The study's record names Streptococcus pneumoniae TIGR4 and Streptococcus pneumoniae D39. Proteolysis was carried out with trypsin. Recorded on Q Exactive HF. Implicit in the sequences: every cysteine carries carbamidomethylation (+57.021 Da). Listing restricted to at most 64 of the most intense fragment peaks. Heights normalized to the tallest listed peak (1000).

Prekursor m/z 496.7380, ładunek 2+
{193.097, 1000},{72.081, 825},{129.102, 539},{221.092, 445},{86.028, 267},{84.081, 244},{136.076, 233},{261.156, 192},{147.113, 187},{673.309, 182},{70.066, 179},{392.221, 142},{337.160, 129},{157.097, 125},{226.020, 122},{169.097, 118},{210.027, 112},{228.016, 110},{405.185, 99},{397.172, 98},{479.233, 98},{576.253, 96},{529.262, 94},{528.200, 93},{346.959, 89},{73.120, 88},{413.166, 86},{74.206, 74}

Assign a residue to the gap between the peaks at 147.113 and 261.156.
That is a gap of 114.043, so it matches asparagine (N) (residue mass 114.043).

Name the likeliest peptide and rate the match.
GYVPADENK (99%)

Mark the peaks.
193.097 a2, 72.081 imm V, 129.102 y1-H2O, 221.092 b2, 84.081 imm K-NH3, 136.076 imm Y, 261.156 y2, 147.113 y1, 673.309 y6, 70.066 imm P, 337.160 y6++, 169.097 internal PA, 576.253 y5, 413.166 internal PADE

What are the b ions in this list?
b2.

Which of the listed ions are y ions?
y1, y2, y5 and y6.

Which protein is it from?
DNA-directed RNA polymerase subunit alpha (rpoA, Q04ML1, Streptococcus pneumoniae), residues 145 to 153.

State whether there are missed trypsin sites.
It has none.